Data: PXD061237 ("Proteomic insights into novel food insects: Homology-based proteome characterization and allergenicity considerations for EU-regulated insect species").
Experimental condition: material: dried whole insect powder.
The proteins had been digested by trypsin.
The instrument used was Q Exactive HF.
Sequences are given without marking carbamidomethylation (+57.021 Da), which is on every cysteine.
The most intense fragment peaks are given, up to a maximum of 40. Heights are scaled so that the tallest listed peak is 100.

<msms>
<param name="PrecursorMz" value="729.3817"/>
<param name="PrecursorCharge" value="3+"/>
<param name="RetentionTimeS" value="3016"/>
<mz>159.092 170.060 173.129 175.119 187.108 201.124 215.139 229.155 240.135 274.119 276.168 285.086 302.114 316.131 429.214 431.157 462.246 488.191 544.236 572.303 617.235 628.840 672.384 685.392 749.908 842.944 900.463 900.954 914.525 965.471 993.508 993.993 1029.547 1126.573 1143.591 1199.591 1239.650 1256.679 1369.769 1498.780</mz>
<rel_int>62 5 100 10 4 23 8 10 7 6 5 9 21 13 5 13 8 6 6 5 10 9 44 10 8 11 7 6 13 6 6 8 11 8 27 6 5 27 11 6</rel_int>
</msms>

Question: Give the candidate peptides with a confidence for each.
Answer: TVWDWEILNDNKPIWTR
ID confidence: near certain
Other candidates: none found

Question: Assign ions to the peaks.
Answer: 175.119 y1; 276.168 y2; 462.246 y3; 672.384 y5; 914.525 y7; 1029.547 y8; 1143.591 y9; 572.303 y9++; 1256.679 y10; 628.840 y10++; 1369.769 y11; 685.392 y11++; 1498.780 y12; 749.908 y12++; 842.944 y13++; 900.463 y14++; 993.508 y15++; 201.124 b2; 1126.573 y9-NH3; 1239.650 y10-NH3; 173.129 a2; 274.119 internal WD-CO; 302.114 internal WD; 316.131 internal WE; 429.214 internal WEI; 431.157 internal DWE; 488.191 internal WDW; 617.235 internal WDWE; 159.092 W immonium

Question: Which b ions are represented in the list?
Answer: b2.

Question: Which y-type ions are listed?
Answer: y1, y2, y3, y5, y7, y8, y9, y10, y11, y12, y13, y14 and y15.

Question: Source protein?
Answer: Heat shock protein 83 (gp96, G8XSQ3, Locusta migratoria), residues 330 to 346.

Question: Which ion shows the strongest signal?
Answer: That peak, m/z 173.129, is a2: the first 2 residues (TV), charge 1+, minus CO.